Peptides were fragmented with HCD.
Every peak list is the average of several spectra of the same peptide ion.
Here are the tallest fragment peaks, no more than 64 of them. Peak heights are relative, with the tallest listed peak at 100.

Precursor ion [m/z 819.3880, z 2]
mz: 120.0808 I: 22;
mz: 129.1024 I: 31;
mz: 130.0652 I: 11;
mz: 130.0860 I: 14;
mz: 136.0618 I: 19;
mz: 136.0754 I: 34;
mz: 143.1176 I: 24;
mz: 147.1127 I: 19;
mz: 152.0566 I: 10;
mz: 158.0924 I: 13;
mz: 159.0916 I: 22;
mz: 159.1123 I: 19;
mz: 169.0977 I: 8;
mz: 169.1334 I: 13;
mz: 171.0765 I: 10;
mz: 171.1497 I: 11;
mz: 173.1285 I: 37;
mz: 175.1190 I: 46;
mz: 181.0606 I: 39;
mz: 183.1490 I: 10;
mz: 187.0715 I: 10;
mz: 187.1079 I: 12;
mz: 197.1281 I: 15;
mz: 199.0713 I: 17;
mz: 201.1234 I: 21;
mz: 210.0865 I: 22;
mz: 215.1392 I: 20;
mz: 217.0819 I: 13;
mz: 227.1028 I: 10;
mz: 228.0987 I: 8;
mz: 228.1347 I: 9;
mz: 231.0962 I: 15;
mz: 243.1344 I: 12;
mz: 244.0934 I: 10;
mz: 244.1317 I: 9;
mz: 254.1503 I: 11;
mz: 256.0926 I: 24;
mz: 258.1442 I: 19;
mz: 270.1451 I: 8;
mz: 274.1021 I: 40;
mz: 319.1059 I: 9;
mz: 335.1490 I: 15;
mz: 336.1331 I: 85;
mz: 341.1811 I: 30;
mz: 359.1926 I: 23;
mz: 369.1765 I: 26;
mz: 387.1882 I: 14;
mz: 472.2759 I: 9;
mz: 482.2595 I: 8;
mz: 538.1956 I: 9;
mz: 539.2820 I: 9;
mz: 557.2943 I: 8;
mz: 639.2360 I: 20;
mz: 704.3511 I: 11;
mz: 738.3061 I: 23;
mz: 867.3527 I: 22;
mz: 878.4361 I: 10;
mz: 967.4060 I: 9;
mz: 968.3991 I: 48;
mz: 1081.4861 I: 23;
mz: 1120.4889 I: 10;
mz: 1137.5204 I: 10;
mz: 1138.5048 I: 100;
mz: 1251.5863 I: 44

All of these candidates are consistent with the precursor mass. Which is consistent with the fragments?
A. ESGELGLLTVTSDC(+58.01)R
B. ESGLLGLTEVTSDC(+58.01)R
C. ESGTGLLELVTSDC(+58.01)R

Candidate B.

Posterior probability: 99%
Fragment ions: y1 (175.1190); y2 (336.1331); y4 (538.1956); y5 (639.2360); y6 (738.3061); y7 (867.3527); y8 (968.3991); y9 (1081.4861); y10 (1138.5048); y11 (1251.5863); b2 (217.0819); b3 (274.1021); b4 (387.1882); b6 (557.2943); y1-17 (158.0924); y2-17 (319.1059); y10-18 (1120.4889); b2-18 (199.0713); b3-18 (256.0926); b4-18 (369.1765); b5-18 (482.2595); b6-18 (539.2820); a4 (359.1926); int VT-28 (173.1285); int LT-18 (197.1281); int VT (201.1234); int LT (215.1392); int TE (231.0962); int SGL (258.1442)